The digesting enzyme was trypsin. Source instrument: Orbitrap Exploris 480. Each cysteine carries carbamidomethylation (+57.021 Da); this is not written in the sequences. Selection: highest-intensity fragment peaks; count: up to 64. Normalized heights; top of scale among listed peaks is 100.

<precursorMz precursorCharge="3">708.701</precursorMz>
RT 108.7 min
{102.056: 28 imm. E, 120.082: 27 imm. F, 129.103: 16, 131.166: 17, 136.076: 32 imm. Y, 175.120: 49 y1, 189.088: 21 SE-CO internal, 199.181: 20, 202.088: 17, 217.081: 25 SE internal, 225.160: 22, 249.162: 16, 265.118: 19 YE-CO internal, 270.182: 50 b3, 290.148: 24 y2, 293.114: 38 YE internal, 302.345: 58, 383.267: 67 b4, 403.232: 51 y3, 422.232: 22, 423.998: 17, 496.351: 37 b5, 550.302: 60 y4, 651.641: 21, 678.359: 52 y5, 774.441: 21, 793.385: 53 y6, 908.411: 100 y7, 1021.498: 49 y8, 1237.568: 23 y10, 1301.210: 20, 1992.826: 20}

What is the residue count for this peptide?
The peptide is 18 residues long.

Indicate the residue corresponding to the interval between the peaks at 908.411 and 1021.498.
The gap equals 113.087 and corresponds to leucine or isoleucine (L/I), which has a residue mass of 113.084.

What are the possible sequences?
LGVLIYEVSELDDQFIDR
Confidence: 99%

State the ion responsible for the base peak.
m/z 908.411, ion y7, the last 7 residues (DDQFIDR), charge 1+.